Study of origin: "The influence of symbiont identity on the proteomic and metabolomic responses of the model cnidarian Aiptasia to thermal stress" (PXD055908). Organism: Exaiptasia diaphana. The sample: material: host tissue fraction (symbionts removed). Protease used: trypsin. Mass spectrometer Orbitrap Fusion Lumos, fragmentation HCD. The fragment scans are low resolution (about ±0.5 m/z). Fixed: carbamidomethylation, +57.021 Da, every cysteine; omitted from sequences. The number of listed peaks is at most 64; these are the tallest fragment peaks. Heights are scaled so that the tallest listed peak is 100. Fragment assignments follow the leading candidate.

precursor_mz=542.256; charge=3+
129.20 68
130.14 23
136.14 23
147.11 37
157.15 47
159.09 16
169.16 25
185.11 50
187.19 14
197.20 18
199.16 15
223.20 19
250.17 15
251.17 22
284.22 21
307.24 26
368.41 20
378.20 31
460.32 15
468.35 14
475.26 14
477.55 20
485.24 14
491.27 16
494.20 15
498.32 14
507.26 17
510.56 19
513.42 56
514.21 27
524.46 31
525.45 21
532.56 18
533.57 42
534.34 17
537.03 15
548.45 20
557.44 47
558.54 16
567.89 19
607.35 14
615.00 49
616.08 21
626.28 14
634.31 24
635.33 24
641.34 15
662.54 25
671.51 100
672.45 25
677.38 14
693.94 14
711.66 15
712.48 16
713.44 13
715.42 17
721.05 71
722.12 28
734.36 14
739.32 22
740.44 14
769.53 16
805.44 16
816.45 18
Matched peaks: y1 = 147.11, y2 = 307.24, y3 = 378.20, y4 = 491.27, y6 = 715.42, y7 = 816.45, y8 2+ = 477.55, y9 2+ = 557.44, y10 2+ = 615.00, y11 2+ = 671.51, y12 2+ = 721.05, y13 2+ = 769.53, y13 3+ = 513.42, b2 = 185.11, b3 = 284.22, b10 2+ = 567.89, y1-H2O = 129.20, a2 = 157.15
Peptide matches: {"SPVLDCHTSHIACK": "confident"}
PTMs: only the fixed ones
Elemental formula: C67H109N21O22S2
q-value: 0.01
From protein: Elongation factor 1-alpha (A0A913XGE3)
Protein positions: 367-380
Termini: one end was not made by the enzyme
Residues the ladder does not order: S9-H10